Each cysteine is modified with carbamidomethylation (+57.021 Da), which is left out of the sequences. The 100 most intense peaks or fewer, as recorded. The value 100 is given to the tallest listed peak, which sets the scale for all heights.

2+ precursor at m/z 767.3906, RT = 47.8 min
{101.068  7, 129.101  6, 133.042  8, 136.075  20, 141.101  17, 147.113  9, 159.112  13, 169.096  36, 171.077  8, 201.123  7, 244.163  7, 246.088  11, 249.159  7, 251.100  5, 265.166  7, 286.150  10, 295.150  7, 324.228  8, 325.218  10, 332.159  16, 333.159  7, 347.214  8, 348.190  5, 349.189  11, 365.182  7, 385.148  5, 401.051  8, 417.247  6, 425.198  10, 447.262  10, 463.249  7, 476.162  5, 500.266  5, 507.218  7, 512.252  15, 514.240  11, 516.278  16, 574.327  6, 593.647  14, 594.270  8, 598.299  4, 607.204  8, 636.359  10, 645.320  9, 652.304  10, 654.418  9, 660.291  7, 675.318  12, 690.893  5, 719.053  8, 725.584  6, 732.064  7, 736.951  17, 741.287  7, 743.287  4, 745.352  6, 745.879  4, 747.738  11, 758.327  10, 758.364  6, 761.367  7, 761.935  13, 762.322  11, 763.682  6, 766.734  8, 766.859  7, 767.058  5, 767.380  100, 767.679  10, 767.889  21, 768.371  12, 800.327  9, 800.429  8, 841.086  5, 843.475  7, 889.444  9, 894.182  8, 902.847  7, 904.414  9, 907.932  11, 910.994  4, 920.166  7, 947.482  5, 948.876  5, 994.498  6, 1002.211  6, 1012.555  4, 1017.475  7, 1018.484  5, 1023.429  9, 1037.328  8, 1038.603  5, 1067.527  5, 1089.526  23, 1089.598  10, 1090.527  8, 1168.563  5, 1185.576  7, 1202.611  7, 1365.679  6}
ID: PAYLAETLYYAMK (prob. 99%)
Modifications: none; Elemental formula: C73H108N14O20S; Calculated monoisotopic mass: 1532.7585 Da; Cleavages seen: 9 of 12; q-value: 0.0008; Protein match: Annexin A5 (ANXA5, P08758); Precursor neutral mass: 1532.767 Da; Termini: one end was not made by the enzyme
What each peak is: y1-18 (129.101), Imm-Y (136.075), a2 (141.101), y1 (147.113), b2 (169.096), b3 (332.159), b3 M+1 (333.159), internal AYL (348.190), y3 (349.189), y4 (512.252), b5 (516.278), b6 (645.320), y5 (675.318), precursor^2+ (767.380), y7 (889.444), y9 (1089.526), y9 M+1 (1090.527), b10 (1185.576), y10 (1202.611), y11 (1365.679)

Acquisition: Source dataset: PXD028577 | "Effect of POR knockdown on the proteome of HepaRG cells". Source species: Homo sapiens. Recorded for this sample: strain: HepaRG; material: differentiated HepaRG cells. Protease: trypsin. For these measurements the instrument was 6550 iFunnel Q-TOF LC/MS.